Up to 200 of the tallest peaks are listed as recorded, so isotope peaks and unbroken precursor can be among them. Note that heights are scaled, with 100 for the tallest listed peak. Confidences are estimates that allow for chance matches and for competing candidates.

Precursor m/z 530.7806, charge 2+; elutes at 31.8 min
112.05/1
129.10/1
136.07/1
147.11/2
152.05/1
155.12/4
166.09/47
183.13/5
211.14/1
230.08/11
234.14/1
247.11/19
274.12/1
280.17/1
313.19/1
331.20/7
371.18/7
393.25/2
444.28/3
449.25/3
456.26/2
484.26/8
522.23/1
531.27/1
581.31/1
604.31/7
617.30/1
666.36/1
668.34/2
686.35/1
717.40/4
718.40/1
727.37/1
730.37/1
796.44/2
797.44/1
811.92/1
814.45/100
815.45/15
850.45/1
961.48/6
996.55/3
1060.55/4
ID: VM(+15.99)PIC(+57.02)LPSK - 0.99
PTMs: oxidation on M2 and carbamidomethylation on C5 | Molecular formula: C46H81N11O13S2 | Backbone bonds with an ion: 7 of 8 | Precursor neutral mass: 1059.547 Da
Explained peaks:
y1-H2O 129.10
y1 147.11
int(PI) 211.14
b2 247.11
int(IC(+57.02)) 274.12
b3-CH4SO 280.17
y3-H2O 313.19
y3 331.20
int(PIC(+57.02)) 371.18
b4-CH4SO 393.25
y4 444.28
int(PIC(+57.02)L) 484.26
int(PIC(+57.02)LP) 581.31
y5 604.31
b6-CH4SO 666.36
int(PIC(+57.02)LPS) 668.34
y6 717.40
y6 13C 718.40
b6 730.37
y7-H2O 796.44
y7 814.45
y7 13C 815.45
b8-CH4SO 850.45
y8 961.48
parent 1060.55

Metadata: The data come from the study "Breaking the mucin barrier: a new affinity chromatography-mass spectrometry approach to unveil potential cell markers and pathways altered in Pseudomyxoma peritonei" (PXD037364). The study's record names Homo sapiens and Trypanosoma cruzi cruzi. Proteolysis was carried out with trypsin. Data acquired on TripleTOF 6600.